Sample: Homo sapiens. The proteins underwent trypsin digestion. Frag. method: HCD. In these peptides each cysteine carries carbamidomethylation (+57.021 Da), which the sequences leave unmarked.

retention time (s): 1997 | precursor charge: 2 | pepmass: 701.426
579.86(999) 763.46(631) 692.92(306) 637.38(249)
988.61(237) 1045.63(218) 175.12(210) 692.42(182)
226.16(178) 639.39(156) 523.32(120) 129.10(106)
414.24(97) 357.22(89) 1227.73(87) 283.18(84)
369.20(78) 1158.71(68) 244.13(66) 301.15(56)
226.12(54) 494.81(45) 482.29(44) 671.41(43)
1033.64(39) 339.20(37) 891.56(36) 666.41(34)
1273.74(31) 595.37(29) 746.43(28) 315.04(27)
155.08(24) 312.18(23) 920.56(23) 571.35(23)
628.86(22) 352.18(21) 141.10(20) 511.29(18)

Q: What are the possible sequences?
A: KDLGPKPALIGHR (prob. 99%)

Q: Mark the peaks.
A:
579.86: y(11)^2
763.46: y(7)
692.92: precursor-NH3^2
637.38: y(12)^2
988.61: y(9)
1045.63: y(10)
175.12: y(1)
692.42: precursor-H2O^2
226.16: int PK
639.39: b(6)
523.32: y(10)^2
414.24: b(4)
357.22: b(3)
1227.73: b(12)
283.18: int GPK
369.20: y(3)
1158.71: y(11)
244.13: b(2)
226.12: b(2)-H2O
494.81: y(9)^2
482.29: y(4)
1033.64: b(10)
339.20: b(3)-H2O
891.56: y(8)
666.41: y(6)
1273.74: y(12)
595.37: y(5)
746.43: y(7)-NH3
155.08: int GP
312.18: y(2)
920.56: b(9)
571.35: y(11)-NH3^2
628.86: y(12)-NH3^2
352.18: y(3)-NH3
511.29: b(5)

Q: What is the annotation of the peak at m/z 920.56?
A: m/z 920.56 is assigned as b(9), that is, the first 9 residues (KDLGPKPAL), charge 1+.

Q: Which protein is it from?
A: Glycerophosphodiester phosphodiesterase domain-containing protein 5 (GDPD5, Q8WTR4), residues 222 to 234.

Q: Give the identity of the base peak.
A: m/z 579.86 corresponds to y(11)^2, i.e. the last 11 residues (LGPKPALIGHR), charge 2+.